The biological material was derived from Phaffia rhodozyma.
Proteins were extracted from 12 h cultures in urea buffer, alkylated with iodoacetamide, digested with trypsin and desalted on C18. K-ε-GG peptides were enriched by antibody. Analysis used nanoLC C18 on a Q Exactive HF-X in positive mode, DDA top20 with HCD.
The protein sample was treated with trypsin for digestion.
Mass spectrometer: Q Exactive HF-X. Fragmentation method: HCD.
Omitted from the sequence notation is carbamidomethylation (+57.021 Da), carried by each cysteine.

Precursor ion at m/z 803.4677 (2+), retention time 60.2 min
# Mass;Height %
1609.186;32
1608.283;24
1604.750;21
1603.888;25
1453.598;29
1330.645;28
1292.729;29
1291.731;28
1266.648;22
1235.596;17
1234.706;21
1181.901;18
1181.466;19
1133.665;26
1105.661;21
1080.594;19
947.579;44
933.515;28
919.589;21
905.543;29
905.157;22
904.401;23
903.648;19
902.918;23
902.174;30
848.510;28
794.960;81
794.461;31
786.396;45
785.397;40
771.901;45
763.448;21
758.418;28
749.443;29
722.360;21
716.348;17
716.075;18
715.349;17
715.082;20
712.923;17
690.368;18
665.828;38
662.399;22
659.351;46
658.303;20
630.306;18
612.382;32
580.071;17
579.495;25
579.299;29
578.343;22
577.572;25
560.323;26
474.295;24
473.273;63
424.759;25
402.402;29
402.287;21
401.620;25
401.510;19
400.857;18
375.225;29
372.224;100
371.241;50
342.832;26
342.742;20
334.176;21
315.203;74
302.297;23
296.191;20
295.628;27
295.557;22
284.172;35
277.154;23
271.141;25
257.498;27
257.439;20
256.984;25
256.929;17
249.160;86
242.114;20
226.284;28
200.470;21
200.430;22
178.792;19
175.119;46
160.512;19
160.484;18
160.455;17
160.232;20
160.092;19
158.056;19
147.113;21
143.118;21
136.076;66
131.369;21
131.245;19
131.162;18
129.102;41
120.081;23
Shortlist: {"RLSGVVHVVWTGPAK": "very strong"}
PTMs: none
Molecular formula: C74H120N22O18
Monoisotopic mass: 1604.9151 Da
Precursor error: +3.6 ppm
Bond coverage: 8 of 14
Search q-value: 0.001
Protein match: Uncharacterized protein (A0A0F7SML0)
Peptide ends: one end was not made by the enzyme
Order not fixed by the main ion series: R1-V6, P13-A14
Annotated peaks:
- y(1)-H2O, 129.10
- y(1), 147.11
- y(3), 315.20
- y(4), 372.22
- b(7)++, 375.23
- b(8)++, 424.76
- y(5), 473.27
- b(9)++, 474.30
- b(6), 612.38
- y(6), 659.35
- b(7), 749.44
- y(7), 758.42
- parent-H2O++, 794.46
- b(8), 848.51
- a(9), 919.59
- b(9), 947.58
- a(10), 1105.66
- b(10), 1133.67
- b(11), 1234.71
- b(12), 1291.73
- b(12) iso1, 1292.73